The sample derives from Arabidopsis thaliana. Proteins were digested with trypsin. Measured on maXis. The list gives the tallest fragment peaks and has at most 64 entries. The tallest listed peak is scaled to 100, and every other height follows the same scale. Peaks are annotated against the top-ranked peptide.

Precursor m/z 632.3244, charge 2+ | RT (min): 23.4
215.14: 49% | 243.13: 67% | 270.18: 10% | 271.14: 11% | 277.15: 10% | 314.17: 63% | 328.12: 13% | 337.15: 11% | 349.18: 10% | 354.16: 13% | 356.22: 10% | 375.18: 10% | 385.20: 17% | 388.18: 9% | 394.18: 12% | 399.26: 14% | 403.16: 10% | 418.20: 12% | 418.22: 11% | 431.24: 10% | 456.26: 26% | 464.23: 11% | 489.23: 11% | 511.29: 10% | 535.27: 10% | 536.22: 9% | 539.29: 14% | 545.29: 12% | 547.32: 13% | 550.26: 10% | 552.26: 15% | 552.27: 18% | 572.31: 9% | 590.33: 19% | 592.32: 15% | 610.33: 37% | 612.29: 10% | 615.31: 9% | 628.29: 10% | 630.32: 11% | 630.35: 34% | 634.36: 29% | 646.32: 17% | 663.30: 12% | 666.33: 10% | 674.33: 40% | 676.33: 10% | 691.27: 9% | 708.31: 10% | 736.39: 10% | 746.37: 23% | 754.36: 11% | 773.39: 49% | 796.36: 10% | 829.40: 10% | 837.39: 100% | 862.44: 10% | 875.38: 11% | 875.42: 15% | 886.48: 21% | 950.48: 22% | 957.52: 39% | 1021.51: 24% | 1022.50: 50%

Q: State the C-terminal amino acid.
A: Lysine, symbol K.

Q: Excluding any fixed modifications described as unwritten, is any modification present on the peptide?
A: Yes. Reportable: oxidation on M7.

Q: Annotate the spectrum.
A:
456.26 y4
674.33 y6 +AM(+15.99)
837.39 y7 +Y
950.48 y8 +L
1021.51 y9 +A
243.13 b2 +LE
314.17 b3 +A
539.29 y5-CH4SO
610.33 y6-CH4SO
773.39 y7-CH4SO
886.48 y8-CH4SO
957.52 y9-CH4SO
572.31 b5-H2O
550.26 b10-H2O++
215.14 a2

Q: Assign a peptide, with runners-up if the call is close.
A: LEALYAM(+15.99)TAHK
Conf.: very strong

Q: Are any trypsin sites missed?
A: No missed cleavages.